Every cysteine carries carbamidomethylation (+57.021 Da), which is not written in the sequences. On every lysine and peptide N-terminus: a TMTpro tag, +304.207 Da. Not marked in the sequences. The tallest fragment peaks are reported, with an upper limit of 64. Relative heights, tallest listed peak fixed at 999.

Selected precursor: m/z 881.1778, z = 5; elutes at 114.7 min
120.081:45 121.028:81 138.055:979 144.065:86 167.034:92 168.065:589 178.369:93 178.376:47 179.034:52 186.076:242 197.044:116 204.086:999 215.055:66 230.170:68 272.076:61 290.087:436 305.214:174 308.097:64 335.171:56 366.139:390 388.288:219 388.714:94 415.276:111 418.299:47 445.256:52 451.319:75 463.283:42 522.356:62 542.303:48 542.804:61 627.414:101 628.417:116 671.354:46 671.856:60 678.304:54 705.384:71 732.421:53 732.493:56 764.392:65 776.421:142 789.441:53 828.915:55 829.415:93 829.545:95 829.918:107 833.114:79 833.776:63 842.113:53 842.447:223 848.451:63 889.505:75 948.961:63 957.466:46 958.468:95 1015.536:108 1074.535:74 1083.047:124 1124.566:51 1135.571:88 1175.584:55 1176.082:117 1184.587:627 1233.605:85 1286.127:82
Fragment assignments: 463.283 [b2], 705.384 [b5], 776.421 [b6], 889.505 [b7], 1135.571 [b9], 138.055 [oxonium HexNAc fragment], 144.065 [oxonium HexNAc fragment], 168.065 [oxonium HexNAc-2H2O], 186.076 [oxonium HexNAc-H2O], 204.086 [oxonium HexNAc], 290.087 [oxonium NeuGc-H2O], 308.097 [oxonium NeuGc], 366.139 [oxonium HexHexNAc], 1083.047 [Y0^2], 1184.587 [Y1^2], 1286.127 [Y2^2], 305.214 [cleaved tag]
Candidates:
1. GTAGNALMDGASQLVGEN(HexNAc4Hex5NeuGc2)R: 90%
Chemical formula: C166[13C]7H286N32[15N]2O95S; Calculated monoisotopic mass: 4400.8490 Da; Precursor error: +0.8 ppm; Backbone bonds with an ion: 5 of 18; Source protein: Fibrinogen beta chain (Fgb, Q8K0E8); Species: Mus musculus; Neutral mass: 4400.853 Da; Residues the ladder does not order: G1-T2, A3-N5, M8-D9, G10-R19

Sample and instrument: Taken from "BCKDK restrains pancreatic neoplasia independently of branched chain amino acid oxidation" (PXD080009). The material is from Mus musculus. Mouse pancreas tissue from a KRAS G12D PanIN model was analysed to study the role of BCKDK and BCKDH complex loss in pancreatic neoplasia. Phosphopeptides were enriched and quantified with TMT 16-plex labelling. The sample: material: pancreas tissue; extract: phosphopeptide enrichment (Fe-NTA). Enzyme: trypsin. The spectra come from Orbitrap Fusion Lumos, and fragmentation was by HCD.